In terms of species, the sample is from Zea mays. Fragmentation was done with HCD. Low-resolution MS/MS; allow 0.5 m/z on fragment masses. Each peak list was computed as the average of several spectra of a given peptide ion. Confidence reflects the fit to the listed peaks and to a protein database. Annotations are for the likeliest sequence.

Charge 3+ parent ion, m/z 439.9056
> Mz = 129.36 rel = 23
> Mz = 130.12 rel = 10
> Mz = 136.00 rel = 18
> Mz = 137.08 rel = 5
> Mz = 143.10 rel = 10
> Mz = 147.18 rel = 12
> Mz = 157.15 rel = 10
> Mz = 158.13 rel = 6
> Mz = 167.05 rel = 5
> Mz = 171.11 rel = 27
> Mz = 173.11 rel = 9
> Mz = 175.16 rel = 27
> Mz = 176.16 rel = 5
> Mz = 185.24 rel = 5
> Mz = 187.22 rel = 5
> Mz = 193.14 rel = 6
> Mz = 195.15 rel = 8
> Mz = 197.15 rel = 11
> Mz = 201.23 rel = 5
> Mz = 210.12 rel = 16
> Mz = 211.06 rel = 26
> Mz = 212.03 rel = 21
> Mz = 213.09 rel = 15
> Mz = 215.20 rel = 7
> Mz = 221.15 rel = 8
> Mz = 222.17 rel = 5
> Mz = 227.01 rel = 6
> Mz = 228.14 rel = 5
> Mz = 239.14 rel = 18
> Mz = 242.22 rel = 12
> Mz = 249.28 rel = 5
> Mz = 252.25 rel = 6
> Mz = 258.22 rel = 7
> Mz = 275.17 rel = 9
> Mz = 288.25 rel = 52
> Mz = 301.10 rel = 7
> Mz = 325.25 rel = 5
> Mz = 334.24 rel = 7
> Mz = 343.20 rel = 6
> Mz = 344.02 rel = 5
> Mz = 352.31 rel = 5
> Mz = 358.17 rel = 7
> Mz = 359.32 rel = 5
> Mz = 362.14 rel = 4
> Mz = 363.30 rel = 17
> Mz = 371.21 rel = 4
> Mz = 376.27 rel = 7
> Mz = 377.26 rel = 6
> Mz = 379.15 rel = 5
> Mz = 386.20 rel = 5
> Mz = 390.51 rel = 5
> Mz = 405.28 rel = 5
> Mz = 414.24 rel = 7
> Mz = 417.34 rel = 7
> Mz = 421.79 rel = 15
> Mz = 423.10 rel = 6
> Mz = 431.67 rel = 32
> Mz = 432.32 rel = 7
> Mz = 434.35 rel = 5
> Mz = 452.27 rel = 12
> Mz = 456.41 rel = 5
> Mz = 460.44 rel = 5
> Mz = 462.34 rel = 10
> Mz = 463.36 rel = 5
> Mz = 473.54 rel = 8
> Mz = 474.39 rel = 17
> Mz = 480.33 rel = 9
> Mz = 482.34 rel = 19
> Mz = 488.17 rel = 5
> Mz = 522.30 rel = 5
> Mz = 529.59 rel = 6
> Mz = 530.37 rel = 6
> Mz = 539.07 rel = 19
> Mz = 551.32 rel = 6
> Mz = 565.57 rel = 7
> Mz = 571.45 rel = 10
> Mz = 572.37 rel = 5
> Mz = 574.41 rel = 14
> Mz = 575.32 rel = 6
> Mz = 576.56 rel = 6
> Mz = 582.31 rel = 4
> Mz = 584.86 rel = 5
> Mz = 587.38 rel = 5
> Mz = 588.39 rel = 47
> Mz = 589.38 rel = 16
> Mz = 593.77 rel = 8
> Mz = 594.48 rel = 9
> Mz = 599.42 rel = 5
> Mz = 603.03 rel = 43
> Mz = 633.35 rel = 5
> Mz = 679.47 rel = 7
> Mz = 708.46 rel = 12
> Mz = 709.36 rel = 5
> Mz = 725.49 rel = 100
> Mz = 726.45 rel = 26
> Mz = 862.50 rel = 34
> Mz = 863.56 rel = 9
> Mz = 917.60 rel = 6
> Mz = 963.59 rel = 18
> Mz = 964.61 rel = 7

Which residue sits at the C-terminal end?
Arginine, i.e. R.

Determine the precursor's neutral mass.
A neutral mass of 1316.695 Da follows from (m/z − 1.00728) × 3.

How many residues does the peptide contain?
Length: 12 residues.

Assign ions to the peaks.
725.49 is y6, 288.25 is y2, 588.39 is y5, 603.03 is y11^2+, 862.50 is y7, 431.67 is y7^2+, 175.16 is y1, 171.11 is b2, 726.45 is y6 M+1, 482.34 is y8^2+, 539.07 is y9^2+, 963.59 is y8, 474.39 is y4, 363.30 is y6^2+, 589.38 is y5 M+1, 574.41 is y10^2+, 708.46 is y6-17, 242.22 is b3, 143.10 is a2, 157.15 is y1-18, 863.56 is y7 M+1, 417.34 is y3, 964.61 is y8 M+1, 709.36 is y6-17 M+1

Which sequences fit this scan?
LGALTHHNGEIR, 99%

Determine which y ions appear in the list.
y1, y2, y3, y4, y5, y6, y7, y8, y9, y10 and y11.

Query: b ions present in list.
b2 and b3.

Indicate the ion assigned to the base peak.
The annotation at m/z 725.49 is y6, which stands for the last 6 residues (HNGEIR), charge 1+.